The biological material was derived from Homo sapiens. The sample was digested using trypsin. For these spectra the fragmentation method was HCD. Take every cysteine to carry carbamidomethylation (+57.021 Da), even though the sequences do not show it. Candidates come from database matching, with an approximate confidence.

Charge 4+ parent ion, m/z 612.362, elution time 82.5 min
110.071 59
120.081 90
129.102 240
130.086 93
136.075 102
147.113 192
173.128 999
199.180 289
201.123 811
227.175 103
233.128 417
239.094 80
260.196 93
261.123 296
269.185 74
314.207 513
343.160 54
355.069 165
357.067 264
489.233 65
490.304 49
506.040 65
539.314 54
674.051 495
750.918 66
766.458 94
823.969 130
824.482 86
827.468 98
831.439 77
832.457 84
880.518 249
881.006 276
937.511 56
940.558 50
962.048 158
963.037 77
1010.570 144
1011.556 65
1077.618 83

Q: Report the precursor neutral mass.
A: Subtract 1.00728 from the m/z and multiply the result by 4: 2445.419 Da.

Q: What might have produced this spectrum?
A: SLLIPYLDNLVKHLHSIMVLK
Match confidence: almost certain

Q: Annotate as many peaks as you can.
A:
147.113	y1+ +K
260.196	y2+ +L
490.304	y4+ +MV
940.558	y8+
1077.618	y9+ +H
539.314	y9++
766.458	y13++
823.969	y14++ +D
880.518	y15++ +L
962.048	y16++ +Y
1010.570	y17++ +P
674.051	y17+++
201.123	b2+ +SL
314.207	b3+ +L
129.102	y1-H2O+
130.086	y1-NH3+
1011.556	b9-H2O+
173.128	a2+
199.180	LL-CO internal
227.175	LL internal
233.128	PY-CO internal
261.123	PY internal
343.160	LDN internal
489.233	PYLD internal
110.071	imm(H)
136.075	imm(Y)

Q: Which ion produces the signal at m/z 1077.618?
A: The peak at m/z 1077.618 is y9+: the last 9 residues (HLHSIMVLK), charge 1+.

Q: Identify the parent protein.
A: Importin-5 (IPO5, O00410), residues 476 to 496.

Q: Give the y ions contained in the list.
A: y1, y2, y4, y8, y9, y13, y14, y15, y16 and y17.

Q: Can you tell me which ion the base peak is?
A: The peak at m/z 173.128 is a2+: the first 2 residues (SL), charge 1+, minus CO.